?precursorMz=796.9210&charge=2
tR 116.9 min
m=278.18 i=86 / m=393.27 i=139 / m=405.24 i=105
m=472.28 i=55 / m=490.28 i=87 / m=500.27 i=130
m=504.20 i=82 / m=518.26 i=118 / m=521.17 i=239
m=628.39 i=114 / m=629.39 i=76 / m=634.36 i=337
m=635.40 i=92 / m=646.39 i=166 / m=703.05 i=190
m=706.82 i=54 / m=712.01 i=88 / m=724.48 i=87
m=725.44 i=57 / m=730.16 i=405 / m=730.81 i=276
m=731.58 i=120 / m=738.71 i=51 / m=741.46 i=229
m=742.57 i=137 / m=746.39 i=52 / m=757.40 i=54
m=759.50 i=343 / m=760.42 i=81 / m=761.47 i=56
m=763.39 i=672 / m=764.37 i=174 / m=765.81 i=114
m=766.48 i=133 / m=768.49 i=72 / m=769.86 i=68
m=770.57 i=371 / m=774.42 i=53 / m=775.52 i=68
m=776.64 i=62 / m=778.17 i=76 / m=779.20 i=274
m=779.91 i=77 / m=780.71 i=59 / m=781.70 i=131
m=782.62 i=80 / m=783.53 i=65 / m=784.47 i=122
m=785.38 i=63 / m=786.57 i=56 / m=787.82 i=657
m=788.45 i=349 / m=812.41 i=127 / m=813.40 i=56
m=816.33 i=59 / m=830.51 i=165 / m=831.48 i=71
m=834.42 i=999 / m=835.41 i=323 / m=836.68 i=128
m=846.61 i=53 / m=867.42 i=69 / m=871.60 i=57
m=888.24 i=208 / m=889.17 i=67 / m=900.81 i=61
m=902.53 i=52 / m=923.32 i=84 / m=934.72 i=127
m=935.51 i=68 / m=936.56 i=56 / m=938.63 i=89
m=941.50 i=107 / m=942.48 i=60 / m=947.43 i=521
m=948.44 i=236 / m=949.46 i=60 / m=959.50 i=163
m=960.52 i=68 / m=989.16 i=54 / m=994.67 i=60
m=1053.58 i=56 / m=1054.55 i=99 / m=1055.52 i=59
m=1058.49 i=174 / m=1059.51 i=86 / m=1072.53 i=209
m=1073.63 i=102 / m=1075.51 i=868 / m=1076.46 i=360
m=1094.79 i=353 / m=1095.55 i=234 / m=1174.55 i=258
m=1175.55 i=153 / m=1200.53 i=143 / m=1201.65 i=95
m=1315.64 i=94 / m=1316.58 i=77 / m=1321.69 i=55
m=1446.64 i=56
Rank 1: IGTFVQIAELQDMK, probability 99%
PTMs: none
Precursor error: -0.3 ppm
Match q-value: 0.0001
Measured neutral mass: 1591.827 Da
Matched peaks: 278.18 y2, 393.27 y3, 490.28 a5, 500.27 b5-H2O, 504.20 y4-NH3, 518.26 b5, 521.17 y4, 628.39 b6-H2O, 634.36 y5, 635.40 y5 13C, 646.39 b6, 712.01 y12++, 741.46 b7-H2O, 742.57 b7-H2O 13C, 746.39 y6-NH3, 759.50 b7, 760.42 b7 13C, 763.39 y6, 764.37 y6 13C, 787.82 p-H2O++, 812.41 b8-H2O, 816.33 y7-H2O, 830.51 b8, 831.48 b8 13C, 834.42 y7, 835.41 y7 13C, 941.50 b9-H2O, 947.43 y8, 948.44 y8 13C, 959.50 b9, 960.52 b9 13C, 1054.55 b10-H2O, 1058.49 y9-NH3, 1059.51 y9-NH3 13C, 1072.53 b10, 1073.63 b10 13C, 1075.51 y9, 1076.46 y9 13C, 1174.55 y10, 1175.55 y10 13C, 1200.53 b11, 1201.65 b11 13C, 1315.64 b12, 1316.58 b12 13C, 1321.69 y11, 1446.64 b13

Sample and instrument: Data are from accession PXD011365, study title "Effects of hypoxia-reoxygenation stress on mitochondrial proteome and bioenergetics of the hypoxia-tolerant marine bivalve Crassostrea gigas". organism=Magallana gigas. Sample conditions: material: gill mitochondria; extract: phosphoprotein-enriched mitochondrial proteins. Digestion protease: trypsin. Spectra were acquired by CID fragmentation. Expect fragment mass errors of up to 0.5 m/z.